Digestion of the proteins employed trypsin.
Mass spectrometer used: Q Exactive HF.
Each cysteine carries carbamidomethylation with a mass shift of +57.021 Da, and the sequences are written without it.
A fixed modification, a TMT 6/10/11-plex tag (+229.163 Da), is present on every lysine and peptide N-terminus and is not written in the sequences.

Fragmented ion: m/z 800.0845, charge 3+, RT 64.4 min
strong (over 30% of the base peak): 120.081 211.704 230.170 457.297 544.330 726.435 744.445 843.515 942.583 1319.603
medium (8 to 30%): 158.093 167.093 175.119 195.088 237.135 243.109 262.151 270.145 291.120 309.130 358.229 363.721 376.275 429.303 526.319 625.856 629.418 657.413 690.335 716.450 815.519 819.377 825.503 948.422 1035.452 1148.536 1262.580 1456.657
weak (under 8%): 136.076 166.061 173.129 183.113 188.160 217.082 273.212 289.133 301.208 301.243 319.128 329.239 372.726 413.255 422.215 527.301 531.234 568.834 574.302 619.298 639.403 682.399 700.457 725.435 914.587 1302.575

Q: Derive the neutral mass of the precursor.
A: 2397.232 Da, where the mass equals 3 times (m/z − 1.00728).

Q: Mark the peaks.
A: 158.093 -> y(1)-17, 167.093 -> int. HG-28, 175.119 -> y(1), 195.088 -> int. HG, 217.082 -> int. SE, 230.170 -> whole tag, 237.135 -> int. VH, 243.109 -> int. NQ, 273.212 -> a(1), 289.133 -> y(2)-17, 301.208 -> b(1), 309.130 -> int. HGN, 358.229 -> b(2), 422.215 -> int. HGNL, 429.303 -> a(3), 457.297 -> b(3), 526.319 -> b(4)-18, 531.234 -> y(4)-17, 544.330 -> b(4), 568.834 -> b(10)^2+, 619.298 -> y(5), 625.856 -> b(11)^2+, 629.418 -> a(5), 639.403 -> b(5)-18, 657.413 -> b(5), 682.399 -> b(12)^2+, 690.335 -> y(6), 716.450 -> a(6), 726.435 -> b(6)-18, 744.445 -> b(6), 815.519 -> a(7), 819.377 -> y(7), 825.503 -> b(7)-18, 843.515 -> b(7), 914.587 -> a(8), 942.583 -> b(8), 948.422 -> y(8), 1035.452 -> y(9), 1148.536 -> y(10), 1262.580 -> y(11), 1302.575 -> y(12)-17, 1319.603 -> y(12), 1456.657 -> y(13)

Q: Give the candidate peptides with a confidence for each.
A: AGVSISVVHGNLSEEAANQMR
Posterior probability: 99%
Next best: n/a

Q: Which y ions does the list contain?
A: y1, y5, y6, y7, y8, y9, y10, y11, y12 and y13.